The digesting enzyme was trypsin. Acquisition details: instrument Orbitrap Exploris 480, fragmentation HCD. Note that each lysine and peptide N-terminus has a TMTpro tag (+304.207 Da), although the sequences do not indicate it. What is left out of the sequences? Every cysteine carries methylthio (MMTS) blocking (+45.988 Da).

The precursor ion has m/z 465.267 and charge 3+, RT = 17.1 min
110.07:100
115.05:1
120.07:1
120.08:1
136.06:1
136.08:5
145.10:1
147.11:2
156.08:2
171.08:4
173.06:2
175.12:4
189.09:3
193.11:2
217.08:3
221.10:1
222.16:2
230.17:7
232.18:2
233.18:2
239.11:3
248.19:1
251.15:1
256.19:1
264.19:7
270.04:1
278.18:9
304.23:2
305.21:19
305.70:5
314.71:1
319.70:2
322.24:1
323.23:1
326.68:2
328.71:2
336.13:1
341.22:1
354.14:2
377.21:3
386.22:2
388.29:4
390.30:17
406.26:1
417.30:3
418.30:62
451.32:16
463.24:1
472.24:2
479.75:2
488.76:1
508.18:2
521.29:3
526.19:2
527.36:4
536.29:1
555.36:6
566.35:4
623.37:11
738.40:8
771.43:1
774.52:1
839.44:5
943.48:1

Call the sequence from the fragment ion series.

The 3+ precursor ion, m/z 465.267, has neutral mass 1392.779 Da.

y ladder, starting at 19.018 for water plus a proton, read from the C-terminus:
y1 451.32: +432.30 = K(+304.21)
y2 566.35: +115.03 = D
y3 623.37: +57.02 = G
y4 738.40: +115.03 = D
y5 839.44: +101.04 = T
From the last y ion to the whole peptide (MH+): 554.35 = a gap that fits H + L/I, after taking off the terminal +304.21 (order open)

From the N-terminus, the b series, with one proton (1.007) as its origin:
b1 418.30: +417.29 = L/I with the terminal +304.21
b2 555.36: +137.06 = H
b4 771.43: +216.07 = a gap that fits D + T, or E + S (order open)
b6 943.48: +172.05 = a gap that fits D + G (order open)
Between the last b ion and the whole peptide (MH+ - H2O): 432.30 = K(+304.21)

Matched peptide: LHTDGDK. Calculated mass: 1392.786 Da. Telling L from I takes more than these masses.

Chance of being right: 99%
Fragment ions:
110.07 Imm-H
173.06 internal DG
189.09 internal TD-CO
217.08 internal TD
221.10 internal HT-H2O
239.11 internal HT
278.18 b(2)++
305.21 whole tag
319.70 b(3)-H2O++
328.71 b(3)++
336.13 internal HTD-H2O
354.14 internal HTD
377.21 b(4)-H2O++
386.22 b(4)++
390.30 a(1)+
418.30 b(1)+
451.32 y(1)+
463.24 b(6)-H2O++
472.24 b(6)++
479.75 y(6)-H2O++
488.76 y(6)++
527.36 a(2)+
555.36 b(2)+
566.35 y(2)+
623.37 y(3)+
738.40 y(4)+
771.43 b(4)+
839.44 y(5)+
943.48 b(6)+